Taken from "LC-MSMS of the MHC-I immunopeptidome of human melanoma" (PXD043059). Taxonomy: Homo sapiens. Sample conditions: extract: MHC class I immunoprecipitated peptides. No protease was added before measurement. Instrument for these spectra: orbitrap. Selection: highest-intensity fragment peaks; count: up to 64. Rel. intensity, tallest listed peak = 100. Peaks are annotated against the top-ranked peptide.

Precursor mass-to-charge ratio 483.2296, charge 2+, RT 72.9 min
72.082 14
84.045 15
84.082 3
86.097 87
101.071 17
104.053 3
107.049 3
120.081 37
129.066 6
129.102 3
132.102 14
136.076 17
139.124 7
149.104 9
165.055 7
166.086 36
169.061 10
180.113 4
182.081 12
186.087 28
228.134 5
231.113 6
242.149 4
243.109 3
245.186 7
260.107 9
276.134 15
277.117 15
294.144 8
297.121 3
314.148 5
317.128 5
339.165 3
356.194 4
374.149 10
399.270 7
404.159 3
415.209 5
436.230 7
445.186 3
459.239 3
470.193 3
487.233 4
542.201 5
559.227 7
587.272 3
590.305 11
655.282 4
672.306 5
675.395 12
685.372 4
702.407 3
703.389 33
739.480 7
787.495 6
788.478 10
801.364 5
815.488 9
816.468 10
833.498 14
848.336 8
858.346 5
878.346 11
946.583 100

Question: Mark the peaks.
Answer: 84.05 = imm. Q-NH3; 86.10 = imm. L/I; 101.07 = imm. Q; 104.05 = imm. M; 120.08 = imm. F; 166.09 = y1; 169.06 = b2-NH3; 186.09 = b2; 276.13 = y2-H2O; 277.12 = y2-NH3; 294.14 = y2; 317.13 = b3; 356.19 = int(QNI); 374.15 = int(MQN); 445.19 = b4; 487.23 = int(MQNI); 542.20 = b5-NH3; 559.23 = b5; 655.28 = b6-NH3; 672.31 = b6

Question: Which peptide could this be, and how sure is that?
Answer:
1. GQMQNIQF	confident, 99%

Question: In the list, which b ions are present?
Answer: b2, b3, b4, b5 and b6.